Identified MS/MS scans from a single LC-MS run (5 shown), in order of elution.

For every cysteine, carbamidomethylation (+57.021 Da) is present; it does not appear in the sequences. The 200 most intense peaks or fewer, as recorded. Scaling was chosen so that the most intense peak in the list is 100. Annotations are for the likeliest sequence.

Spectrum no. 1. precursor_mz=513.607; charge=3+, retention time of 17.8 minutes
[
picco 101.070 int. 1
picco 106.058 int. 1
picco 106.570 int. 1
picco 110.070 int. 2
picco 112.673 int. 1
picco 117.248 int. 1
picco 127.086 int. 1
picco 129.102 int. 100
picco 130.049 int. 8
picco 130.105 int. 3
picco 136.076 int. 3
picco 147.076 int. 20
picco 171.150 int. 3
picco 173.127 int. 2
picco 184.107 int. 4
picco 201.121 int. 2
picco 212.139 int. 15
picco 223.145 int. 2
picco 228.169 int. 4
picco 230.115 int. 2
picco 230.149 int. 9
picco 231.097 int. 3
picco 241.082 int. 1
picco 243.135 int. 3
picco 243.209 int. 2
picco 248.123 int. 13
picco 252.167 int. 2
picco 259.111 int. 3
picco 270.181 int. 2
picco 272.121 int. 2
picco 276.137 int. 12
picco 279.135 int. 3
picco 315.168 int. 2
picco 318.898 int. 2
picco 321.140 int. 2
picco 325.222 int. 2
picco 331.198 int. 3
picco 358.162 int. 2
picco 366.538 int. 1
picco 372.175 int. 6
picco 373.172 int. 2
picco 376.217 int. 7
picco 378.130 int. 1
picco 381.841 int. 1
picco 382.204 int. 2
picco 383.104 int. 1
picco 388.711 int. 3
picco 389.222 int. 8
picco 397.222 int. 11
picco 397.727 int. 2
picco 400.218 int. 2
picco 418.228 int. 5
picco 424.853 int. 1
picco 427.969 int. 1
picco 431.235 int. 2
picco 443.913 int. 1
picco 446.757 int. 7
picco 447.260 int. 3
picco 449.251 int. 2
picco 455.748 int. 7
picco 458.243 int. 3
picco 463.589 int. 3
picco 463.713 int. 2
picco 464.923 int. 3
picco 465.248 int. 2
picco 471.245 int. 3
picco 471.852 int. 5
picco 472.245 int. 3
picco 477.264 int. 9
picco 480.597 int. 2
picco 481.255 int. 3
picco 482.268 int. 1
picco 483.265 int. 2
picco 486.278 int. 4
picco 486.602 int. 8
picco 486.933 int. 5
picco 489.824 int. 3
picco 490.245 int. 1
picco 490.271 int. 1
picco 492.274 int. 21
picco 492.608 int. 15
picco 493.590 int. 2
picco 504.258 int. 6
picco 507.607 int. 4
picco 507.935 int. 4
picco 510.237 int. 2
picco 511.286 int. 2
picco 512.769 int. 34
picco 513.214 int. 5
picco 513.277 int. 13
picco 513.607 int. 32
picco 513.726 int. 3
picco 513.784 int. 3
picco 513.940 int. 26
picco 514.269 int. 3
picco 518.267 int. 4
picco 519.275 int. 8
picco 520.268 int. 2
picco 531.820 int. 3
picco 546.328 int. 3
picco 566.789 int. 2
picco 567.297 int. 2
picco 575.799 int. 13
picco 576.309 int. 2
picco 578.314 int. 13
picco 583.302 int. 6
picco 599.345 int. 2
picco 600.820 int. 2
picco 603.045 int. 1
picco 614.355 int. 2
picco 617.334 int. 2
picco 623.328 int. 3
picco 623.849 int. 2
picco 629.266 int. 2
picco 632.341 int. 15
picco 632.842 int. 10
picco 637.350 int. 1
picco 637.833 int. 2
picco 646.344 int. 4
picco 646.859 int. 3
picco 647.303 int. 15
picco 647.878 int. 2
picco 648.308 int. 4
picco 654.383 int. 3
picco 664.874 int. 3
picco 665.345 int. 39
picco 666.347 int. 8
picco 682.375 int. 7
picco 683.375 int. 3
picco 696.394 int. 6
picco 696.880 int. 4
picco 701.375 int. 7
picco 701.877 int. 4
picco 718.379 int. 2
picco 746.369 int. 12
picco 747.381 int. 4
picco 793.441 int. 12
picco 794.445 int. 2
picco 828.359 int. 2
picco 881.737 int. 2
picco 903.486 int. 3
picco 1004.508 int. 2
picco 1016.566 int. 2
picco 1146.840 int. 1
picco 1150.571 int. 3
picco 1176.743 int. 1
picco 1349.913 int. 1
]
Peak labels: 147.08 [y1 +Q], 248.12 [y2 +T], 376.22 [y3 +K], 477.26 [y4 +T], 578.31 [y5 +T], 665.35 [y6 +S], 793.44 [y7 +K], 397.22 [y7^2], 446.76 [y8^2 +V], 511.29 [y9^2 +E], 575.80 [y10^2 +E], 632.34 [y11^2 +I], 696.39 [y12^2 +K], 276.14 [b2 +M(+15.99)K], 389.22 [b3 +I], 518.27 [b4 +E], 647.30 [b5 +E], 746.37 [b6 +V], 481.26 [b8^2 +KS], 646.34 [b11^2 +TTK], 696.88 [b12^2 +T], 130.05 [y1-NH3], 230.12 [y2-H2O], 231.10 [y2-NH3], 388.71 [y7-NH3^2], 1004.51 [y9-NH3], 566.79 [y10-H2O^2], 623.33 [y11-H2O^2], 212.14 [b2-CH4SO], 259.11 [b2-NH3], 325.22 [b3-CH4SO], 682.38 [b6-CH4SO], 637.35 [b11-H2O^2], 637.83 [b11-NH3^2], 490.27 [a4], 718.38 [a6], 492.27 [precursor-CH4SO^3], 507.61 [precursor-H2O^3], 513.61 [precursor^3], 228.17 [internal VK], 230.15 [internal TK], 243.14 [internal IE], 331.20 [internal TTK], 358.16 [internal EEV], 372.18 [internal IEE], 418.23 [internal KSTT], 471.25 [internal IEEV], 101.07 [imm. Q], 397.73 [y7^2 13C], 447.26 [y8^2 13C], 492.61 [precursor-CH4SO^3 13C], 513.94 [precursor^3 13C], 632.84 [y11^2 13C], 648.31 [b5 13C], 666.35 [y6 13C], 683.38 [b6-CH4SO 13C], 794.45 [y7 13C]
Proposed peptides:
1. M(+15.99)KIEEVKSTTKTQ (confidence 99%)

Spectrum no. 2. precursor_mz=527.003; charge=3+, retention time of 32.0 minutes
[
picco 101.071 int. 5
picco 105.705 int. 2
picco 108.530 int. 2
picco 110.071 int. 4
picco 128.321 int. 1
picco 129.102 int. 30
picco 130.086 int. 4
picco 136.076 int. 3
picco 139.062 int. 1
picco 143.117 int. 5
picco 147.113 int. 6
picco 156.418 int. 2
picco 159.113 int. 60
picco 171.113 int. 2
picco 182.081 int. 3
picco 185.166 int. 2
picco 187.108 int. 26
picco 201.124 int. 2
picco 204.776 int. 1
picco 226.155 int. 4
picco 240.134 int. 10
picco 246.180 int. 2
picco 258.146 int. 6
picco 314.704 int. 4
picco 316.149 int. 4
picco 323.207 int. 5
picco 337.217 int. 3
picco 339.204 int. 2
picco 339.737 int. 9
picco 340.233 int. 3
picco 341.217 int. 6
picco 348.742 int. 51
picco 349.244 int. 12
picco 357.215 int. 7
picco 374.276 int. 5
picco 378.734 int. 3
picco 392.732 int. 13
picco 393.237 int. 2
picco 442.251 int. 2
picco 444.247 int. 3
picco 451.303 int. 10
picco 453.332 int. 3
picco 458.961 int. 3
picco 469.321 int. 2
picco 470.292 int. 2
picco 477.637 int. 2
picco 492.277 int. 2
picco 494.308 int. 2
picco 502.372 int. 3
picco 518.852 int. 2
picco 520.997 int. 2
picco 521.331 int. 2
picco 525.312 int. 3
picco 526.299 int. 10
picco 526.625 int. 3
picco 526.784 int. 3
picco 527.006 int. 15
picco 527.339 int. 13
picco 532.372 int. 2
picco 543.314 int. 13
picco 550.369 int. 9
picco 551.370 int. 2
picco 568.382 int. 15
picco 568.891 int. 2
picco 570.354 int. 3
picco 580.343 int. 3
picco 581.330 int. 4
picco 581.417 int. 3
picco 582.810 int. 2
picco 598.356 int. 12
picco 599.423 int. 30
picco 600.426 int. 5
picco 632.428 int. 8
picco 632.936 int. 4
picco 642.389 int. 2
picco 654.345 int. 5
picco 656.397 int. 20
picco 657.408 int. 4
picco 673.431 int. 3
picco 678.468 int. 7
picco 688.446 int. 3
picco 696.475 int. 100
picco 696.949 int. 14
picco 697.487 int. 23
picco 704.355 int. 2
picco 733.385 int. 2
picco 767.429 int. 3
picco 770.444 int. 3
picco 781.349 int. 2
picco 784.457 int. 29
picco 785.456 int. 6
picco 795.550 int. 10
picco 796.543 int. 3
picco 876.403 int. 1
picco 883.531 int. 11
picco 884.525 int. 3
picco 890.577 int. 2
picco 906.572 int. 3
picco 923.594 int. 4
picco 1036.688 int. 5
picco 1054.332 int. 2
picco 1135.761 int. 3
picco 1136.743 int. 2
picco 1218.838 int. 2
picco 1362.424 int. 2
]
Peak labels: 147.11 [y1 +K], 246.18 [y2 +V], 374.28 [y3 +K], 502.37 [y4 +K], 599.42 [y5 +P], 696.48 [y6 +P], 348.74 [y6^2], 795.55 [y7 +V], 923.59 [y8 +Q], 1036.69 [y9 +I], 518.85 [y9^2], 1135.76 [y10 +V], 568.38 [y10^2], 632.43 [y11^2 +K], 696.95 [y12^2 +E], 187.11 [b2 +SV], 316.15 [b3 +E], 444.25 [b4 +K], 543.31 [b5 +V], 656.40 [b6 +I], 784.46 [b7 +Q], 392.73 [b7^2], 883.53 [b8 +V], 129.10 [y1-H2O], 130.09 [y1-NH3], 340.23 [y6-NH3^2], 906.57 [y8-NH3], 767.43 [b7-NH3], 159.11 [a2], 521.00 [precursor-H2O^3], 521.33 [precursor-NH3^3], 527.01 [precursor^3], 226.16 [internal PK], 240.13 [internal EK-H2O], 258.15 [internal EK], 323.21 [internal PPK], 339.20 [internal VEK-H2O], 341.22 [internal VIQ], 357.22 [internal VEK], 451.30 [internal PPKK], 550.37 [internal PPKKV], 101.07 [imm. Q], 349.24 [y6^2 13C], 393.24 [b7^2 13C], 527.34 [precursor^3 13C], 551.37 [internal PPKKV 13C], 600.43 [y5 13C], 632.94 [y11^2 13C], 785.46 [b7 13C]
Proposed peptides:
1. SVEKVIQVPPKKVK (confidence 99%)

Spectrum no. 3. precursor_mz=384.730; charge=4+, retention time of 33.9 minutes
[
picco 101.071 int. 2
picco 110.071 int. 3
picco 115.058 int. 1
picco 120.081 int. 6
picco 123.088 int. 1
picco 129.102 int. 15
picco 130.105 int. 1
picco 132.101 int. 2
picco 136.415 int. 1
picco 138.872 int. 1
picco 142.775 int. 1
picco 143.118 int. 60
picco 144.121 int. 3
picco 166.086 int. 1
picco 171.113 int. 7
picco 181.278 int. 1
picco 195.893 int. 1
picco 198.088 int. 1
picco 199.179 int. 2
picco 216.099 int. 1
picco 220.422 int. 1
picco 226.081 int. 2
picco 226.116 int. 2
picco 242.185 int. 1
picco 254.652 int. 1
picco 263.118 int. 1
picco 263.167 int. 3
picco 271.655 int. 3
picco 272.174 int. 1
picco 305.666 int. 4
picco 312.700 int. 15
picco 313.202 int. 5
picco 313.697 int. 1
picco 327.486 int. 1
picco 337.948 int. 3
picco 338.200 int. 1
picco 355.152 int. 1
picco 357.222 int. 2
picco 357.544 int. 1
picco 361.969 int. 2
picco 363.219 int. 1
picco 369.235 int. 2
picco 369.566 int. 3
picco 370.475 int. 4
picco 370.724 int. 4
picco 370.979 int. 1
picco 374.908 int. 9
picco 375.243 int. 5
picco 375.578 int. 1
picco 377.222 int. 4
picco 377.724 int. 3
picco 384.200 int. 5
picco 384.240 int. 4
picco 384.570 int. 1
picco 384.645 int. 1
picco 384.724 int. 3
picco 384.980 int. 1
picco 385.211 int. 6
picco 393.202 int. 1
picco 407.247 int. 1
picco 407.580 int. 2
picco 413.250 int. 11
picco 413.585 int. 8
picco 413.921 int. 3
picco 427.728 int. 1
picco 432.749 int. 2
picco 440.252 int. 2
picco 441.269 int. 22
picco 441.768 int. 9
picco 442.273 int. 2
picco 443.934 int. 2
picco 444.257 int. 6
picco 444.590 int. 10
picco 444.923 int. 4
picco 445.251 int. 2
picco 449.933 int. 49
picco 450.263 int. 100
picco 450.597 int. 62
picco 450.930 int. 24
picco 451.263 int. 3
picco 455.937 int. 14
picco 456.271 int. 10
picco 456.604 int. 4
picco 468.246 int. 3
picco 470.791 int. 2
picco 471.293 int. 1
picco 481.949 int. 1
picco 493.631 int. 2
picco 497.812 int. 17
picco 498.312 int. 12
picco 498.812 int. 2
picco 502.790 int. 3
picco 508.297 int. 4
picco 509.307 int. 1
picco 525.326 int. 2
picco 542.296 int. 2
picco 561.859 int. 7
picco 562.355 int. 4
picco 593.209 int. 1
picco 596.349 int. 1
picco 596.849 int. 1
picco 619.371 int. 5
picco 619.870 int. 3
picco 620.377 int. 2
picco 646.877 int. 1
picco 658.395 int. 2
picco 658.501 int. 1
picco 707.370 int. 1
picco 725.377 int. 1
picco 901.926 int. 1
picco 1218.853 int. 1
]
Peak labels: 272.17 [y2 +PR], 525.33 [y4 +PR], 263.17 [y4^2], 312.70 [y5^2 +V], 377.22 [y6^2 +E], 441.27 [y7^2 +K], 497.81 [y8^2 +I], 561.86 [y9^2 +K], 374.91 [y9^3], 619.37 [y10^2 +D], 413.25 [y10^3], 455.94 [y11^3 +Q], 493.63 [y12^3 +L], 370.48 [y12^4], 171.11 [b2 +GL], 542.30 [b5 +QDK], 508.30 [y4-NH3], 254.65 [y4-NH3^2], 143.12 [a2], 242.19 [internal KI], 101.07 [imm. Q], 144.12 [a2 13C], 313.20 [y5^2 13C], 370.72 [y12^4 13C], 370.98 [y12^4 13C2], 375.24 [y9^3 13C], 375.58 [y9^3 13C2], 377.72 [y6^2 13C], 413.59 [y10^3 13C], 413.92 [y10^3 13C2], 441.77 [y7^2 13C], 442.27 [y7^2 13C2], 456.27 [y11^3 13C], 456.60 [y11^3 13C2], 498.31 [y8^2 13C], 498.81 [y8^2 13C2], 562.36 [y9^2 13C], 619.87 [y10^2 13C], 620.38 [y10^2 13C2]
Proposed peptides:
1. GLQDKIKEVPRPR (confidence 99%)

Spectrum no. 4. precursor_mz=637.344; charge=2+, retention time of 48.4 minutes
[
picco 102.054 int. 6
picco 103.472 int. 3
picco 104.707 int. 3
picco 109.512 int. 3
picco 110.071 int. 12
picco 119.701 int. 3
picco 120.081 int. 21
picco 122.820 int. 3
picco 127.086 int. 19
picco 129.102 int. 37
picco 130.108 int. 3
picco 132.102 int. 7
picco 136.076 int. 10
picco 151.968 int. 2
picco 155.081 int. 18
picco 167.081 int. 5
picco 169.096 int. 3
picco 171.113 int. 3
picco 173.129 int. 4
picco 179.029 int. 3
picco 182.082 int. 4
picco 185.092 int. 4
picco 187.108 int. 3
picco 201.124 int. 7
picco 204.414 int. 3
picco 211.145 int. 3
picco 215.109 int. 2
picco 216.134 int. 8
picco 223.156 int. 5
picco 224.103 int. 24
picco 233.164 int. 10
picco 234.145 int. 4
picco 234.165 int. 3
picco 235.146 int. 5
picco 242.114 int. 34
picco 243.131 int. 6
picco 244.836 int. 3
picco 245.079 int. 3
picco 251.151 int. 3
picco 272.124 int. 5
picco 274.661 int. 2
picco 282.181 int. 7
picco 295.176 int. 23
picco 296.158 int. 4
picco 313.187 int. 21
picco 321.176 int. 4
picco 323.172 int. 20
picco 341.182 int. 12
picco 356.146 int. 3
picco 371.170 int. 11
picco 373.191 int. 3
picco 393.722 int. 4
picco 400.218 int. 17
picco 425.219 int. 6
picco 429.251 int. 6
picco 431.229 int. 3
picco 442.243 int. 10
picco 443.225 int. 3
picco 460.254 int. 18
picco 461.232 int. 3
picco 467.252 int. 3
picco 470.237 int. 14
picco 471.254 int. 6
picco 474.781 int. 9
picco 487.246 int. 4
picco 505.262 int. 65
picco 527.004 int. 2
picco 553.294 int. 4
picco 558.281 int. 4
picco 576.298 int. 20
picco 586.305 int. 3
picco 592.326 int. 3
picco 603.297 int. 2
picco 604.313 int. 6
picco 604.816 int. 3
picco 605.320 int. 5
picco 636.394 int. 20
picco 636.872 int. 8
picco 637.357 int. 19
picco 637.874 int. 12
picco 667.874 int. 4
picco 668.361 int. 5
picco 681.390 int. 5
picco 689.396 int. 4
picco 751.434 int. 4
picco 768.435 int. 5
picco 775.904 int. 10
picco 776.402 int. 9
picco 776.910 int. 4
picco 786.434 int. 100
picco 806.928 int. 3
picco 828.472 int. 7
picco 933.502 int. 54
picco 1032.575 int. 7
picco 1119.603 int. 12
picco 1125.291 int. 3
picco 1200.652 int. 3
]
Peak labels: 234.15 [y2 +KS], 321.18 [y3 +S], 505.26 [y5 +PS], 576.30 [y6 +A], 786.43 [y8 +PL], 393.72 [y8^2], 933.50 [y9 +F], 467.25 [y9^2], 1032.58 [y10 +V], 1119.60 [y11 +S], 155.08 [b2 +GP], 242.11 [b3 +S], 341.18 [b4 +V], 216.13 [y2-H2O], 487.25 [y5-H2O], 224.10 [b3-H2O], 323.17 [b4-H2O], 470.24 [b5-H2O], 127.09 [a2], 313.19 [a4], 167.08 [internal PS-H2O], 169.10 [internal AP], 185.09 [internal PS], 187.11 [internal SV], 211.15 [internal PL], 272.12 [internal PSS], 282.18 [internal PLA], 400.22 [internal PSSK], 429.25 [internal FPLA], 431.23 [internal PSVF], 553.29 [internal PLAPSS], 120.08 [imm. F]
Proposed peptides:
1. GPSVFPLAPSSKS (confidence 99%)

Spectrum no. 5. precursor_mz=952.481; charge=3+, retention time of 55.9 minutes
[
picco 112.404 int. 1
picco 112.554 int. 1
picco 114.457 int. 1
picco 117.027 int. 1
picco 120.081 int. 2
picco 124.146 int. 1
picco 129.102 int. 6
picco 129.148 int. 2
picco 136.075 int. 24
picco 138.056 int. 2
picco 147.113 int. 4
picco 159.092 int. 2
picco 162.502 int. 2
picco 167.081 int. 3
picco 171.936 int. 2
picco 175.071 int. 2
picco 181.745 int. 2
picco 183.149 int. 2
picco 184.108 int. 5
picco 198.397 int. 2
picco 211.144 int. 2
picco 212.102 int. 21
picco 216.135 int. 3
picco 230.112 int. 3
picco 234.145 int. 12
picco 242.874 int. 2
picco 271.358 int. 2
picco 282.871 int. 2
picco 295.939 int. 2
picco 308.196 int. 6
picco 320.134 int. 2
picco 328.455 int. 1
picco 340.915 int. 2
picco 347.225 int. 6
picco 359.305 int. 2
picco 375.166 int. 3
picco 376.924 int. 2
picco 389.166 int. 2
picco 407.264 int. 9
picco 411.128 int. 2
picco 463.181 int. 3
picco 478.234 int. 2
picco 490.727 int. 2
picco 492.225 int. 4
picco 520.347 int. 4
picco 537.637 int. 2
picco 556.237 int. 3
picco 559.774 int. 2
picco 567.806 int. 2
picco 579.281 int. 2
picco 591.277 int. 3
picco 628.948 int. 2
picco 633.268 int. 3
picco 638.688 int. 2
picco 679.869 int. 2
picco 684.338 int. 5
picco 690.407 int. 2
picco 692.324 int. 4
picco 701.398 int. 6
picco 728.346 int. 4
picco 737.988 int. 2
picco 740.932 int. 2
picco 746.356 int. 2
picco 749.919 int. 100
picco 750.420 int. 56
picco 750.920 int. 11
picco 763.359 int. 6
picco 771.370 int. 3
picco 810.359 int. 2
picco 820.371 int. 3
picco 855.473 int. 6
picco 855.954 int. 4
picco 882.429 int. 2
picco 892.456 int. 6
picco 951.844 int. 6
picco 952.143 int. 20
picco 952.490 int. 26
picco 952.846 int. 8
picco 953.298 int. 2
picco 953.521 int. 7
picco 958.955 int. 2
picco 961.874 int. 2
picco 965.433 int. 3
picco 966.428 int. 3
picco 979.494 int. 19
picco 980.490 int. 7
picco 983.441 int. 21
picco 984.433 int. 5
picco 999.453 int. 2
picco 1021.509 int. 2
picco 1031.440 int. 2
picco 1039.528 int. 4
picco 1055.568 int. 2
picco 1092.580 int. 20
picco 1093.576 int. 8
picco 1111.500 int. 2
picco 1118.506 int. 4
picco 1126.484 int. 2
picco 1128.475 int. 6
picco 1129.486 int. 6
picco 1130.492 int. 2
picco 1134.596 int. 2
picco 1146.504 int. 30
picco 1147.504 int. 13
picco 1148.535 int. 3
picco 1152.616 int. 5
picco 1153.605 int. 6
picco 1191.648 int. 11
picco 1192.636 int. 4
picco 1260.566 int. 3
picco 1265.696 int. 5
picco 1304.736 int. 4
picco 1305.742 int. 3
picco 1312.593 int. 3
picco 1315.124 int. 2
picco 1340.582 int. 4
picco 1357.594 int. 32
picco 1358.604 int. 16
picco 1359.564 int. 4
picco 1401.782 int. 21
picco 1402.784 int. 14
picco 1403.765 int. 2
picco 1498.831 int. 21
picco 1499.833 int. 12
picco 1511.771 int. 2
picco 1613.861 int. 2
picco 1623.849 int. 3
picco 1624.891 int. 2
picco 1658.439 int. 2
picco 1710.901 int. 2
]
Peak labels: 147.11 [y1 +K], 234.15 [y2 +S], 347.23 [y3 +I], 690.41 [y6 +ETL], 892.46 [y8 +SD], 979.49 [y9 +S], 1092.58 [y10 +L], 1191.65 [y11 +V], 1304.74 [y12 +L], 1401.78 [y13 +P], 701.40 [y13^2], 1498.83 [y14 +P], 749.92 [y14^2], 855.47 [y16^2 +PN], 175.07 [b2 +SS], 463.18 [b5 +SNS], 591.28 [b6 +K], 692.32 [b7 +T], 763.36 [b8 +A], 820.37 [b9 +G], 983.44 [b10 +Y], 492.23 [b10^2], 1146.50 [b11 +Y], 1357.59 [b13 +PN], 882.43 [b17^2], 129.10 [y1-H2O], 216.14 [y2-H2O], 965.43 [b10-H2O], 966.43 [b10-NH3], 1128.48 [b11-H2O], 1340.58 [b13-NH3], 1118.51 [a11], 183.15 [internal PL-CO], 184.11 [internal PN-CO], 211.14 [internal PL], 212.10 [internal PN], 230.11 [internal TAG], 308.20 [internal PPL], 375.17 [internal YPN], 407.26 [internal PPLV], 520.35 [internal PPLVL], 136.08 [imm. Y], 750.42 [y14^2 13C], 750.92 [y14^2 13C2], 980.49 [y9 13C], 1093.58 [y10 13C], 1129.49 [b11-H2O 13C], 1130.49 [b11-H2O 13C2], 1147.50 [b11 13C], 1305.74 [y12 13C], 1358.60 [b13 13C], 1402.78 [y13 13C], 1499.83 [y14 13C]
Proposed peptides:
1. SSSNSKTAGYYPNPPLVLSSDETLISK (confidence 99%)

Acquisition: The sample material stems from Homo sapiens. Which fragmentation method? HCD.